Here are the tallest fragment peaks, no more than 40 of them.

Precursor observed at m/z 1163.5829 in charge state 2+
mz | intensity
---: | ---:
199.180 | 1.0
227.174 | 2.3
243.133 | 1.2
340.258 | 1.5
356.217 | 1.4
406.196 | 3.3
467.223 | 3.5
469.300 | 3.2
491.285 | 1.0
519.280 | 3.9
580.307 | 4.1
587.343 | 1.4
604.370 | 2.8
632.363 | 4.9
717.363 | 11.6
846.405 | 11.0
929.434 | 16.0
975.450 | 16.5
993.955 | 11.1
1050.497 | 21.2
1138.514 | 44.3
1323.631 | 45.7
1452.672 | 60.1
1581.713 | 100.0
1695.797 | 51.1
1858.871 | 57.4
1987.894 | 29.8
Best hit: LLLEYLEEK[+57.0215]YEEHLYER
Certainty: high
Mods: carbamidomethylation on K9; Molecular formula: C107H160N24O34; Calculated mass: 2325.1529 Da; Precursor error: -0.7 ppm; Intensity explained: 72%; Bonds covered: 13 of 16; Taxon: Schistosoma japonicum; Precursor neutral mass: 2325.151 Da; Residues whose order the peaks leave open: Y15-R17
Fragment matches:
| m/z | ion |
|---|---|
| 467.223 | y3 |
| 580.307 | y4 |
| 717.363 | y5 |
| 846.405 | y6 |
| 975.450 | y7 |
| 1138.514 | y8 |
| 1323.631 | y9 |
| 1452.672 | y10 |
| 1581.713 | y11 |
| 929.434 | y13^2 |
| 993.955 | y14^2 |
| 1050.497 | y15^2 |
| 227.174 | b2 |
| 340.258 | b3 |
| 469.300 | b4 |
| 632.363 | b5 |
| 199.180 | a2 |
| 604.370 | a5 |
| 243.133 | internal-LE |
| 356.217 | internal-LLE |
| 406.196 | internal-LEY |
| 519.280 | internal-LLEY |

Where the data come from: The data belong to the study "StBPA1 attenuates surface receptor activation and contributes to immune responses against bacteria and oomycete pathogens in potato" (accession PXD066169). The sample analysed here came from Solanum tuberosum. Sample conditions: material: recombinant protein (GST-StBPA) in vitro kinase reaction; treatment: MBP-StBAK1 kinase domain. The digestion used trypsin. MS used: Q Exactive.